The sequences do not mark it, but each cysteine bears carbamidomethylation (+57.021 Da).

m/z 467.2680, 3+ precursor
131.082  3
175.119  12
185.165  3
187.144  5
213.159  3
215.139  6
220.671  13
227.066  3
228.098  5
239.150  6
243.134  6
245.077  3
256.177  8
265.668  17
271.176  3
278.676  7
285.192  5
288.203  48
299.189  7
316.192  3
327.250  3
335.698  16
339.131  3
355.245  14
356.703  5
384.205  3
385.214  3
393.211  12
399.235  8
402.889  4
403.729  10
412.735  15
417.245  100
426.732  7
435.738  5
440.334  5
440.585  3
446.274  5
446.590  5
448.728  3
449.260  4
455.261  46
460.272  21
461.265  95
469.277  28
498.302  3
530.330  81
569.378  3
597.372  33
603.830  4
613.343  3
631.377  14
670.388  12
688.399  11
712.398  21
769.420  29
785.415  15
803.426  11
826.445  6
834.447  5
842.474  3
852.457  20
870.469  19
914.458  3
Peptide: VRVLEDGTLEIR
Confidence in the match: 99%
Modifications: none
Chemical formula: C60H106N18O20
Precursor mass error: -0.6 ppm
Annotated peaks: 175.119: y1; 185.165: internal VL-CO; 187.144: internal TL-CO; 213.159: internal VL; 215.139: internal TL; 227.066: internal ED-H2O; 239.150: b2-NH3; 243.134: internal LE; 245.077: internal ED; 256.177: b2; 265.668: y4 2+; 271.176: y2-NH3; 288.203: y2; 299.189: b5 2+; 316.192: y5 2+; 327.250: a3; 335.698: y6-H2O 2+; 355.245: b3; 356.703: b6 2+; 385.214: b7 2+; 393.211: y7-H2O 2+; 399.235: y3-H2O; 417.245: y3; 426.732: b8-H2O 2+; 435.738: b8 2+; 461.265: p-H2O 3+; 498.302: internal RVLE; 530.330: y4; 569.378: a5; 597.372: b5; 613.343: b11 2+; 631.377: y5; 670.388: y6-H2O; 688.399: y6; 712.398: b6; 769.420: b7; 785.415: y7-H2O; 803.426: y7; 842.474: a8; 852.457: b8-H2O; 870.469: b8; 914.458: y8-H2O

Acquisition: Conditions of this sample: run type: standard. Note that fragmentation was by HCD. No biological sample was used; the peptides were synthesised.